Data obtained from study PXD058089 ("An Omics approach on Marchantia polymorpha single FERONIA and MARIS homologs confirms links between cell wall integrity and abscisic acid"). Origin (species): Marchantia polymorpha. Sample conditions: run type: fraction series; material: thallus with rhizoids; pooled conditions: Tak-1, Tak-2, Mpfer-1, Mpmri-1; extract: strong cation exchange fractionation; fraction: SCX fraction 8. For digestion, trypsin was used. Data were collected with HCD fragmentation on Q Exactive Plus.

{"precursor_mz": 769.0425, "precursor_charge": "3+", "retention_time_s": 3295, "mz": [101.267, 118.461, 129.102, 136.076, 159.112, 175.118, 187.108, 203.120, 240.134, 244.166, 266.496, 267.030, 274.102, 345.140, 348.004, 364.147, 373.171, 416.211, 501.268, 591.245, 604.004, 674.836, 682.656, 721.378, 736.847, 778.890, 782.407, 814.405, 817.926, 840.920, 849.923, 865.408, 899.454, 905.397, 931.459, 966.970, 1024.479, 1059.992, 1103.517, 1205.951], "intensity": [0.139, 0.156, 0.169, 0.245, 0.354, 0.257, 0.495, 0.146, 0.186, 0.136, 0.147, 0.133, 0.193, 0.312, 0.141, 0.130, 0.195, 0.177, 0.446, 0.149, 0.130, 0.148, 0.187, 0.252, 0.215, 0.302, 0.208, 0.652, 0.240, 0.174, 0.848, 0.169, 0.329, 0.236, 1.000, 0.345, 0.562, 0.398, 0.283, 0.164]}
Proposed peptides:
1) VSADAYAADGGHLM(+15.99)LSTKPEAGK	90%
Modified residues: oxidation on M14
Chemical formula: C98H157N27O35S
Calculated monoisotopic mass: 2304.1056 Da
Intensity explained: 73%
Bonds covered: 10 of 22
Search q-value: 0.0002
Observed mass: 2304.106 Da
Ion assignments:
- 931.459: y18^2+
- 849.923: y17^2+
- 814.405: y16^2+
- 1024.479: y20^2+
- 187.108: b2
- 501.268: y5
- 1059.992: y21^2+
- 159.112: a2
- 966.970: y19^2+
- 899.454: y18-CH4SO^2+
- 345.140: int. SADA
- 778.890: y15^2+
- 1103.517: y22^2+
- 721.378: y14^2+
- 136.076: imm. Y
- 817.926: y17-CH4SO^2+
- 782.407: y16-CH4SO^2+
- 373.171: b4
- 274.102: int. SAD
- 240.134: b3-H2O
- 840.920: y17-H2O^2+
- 129.102: y1-H2O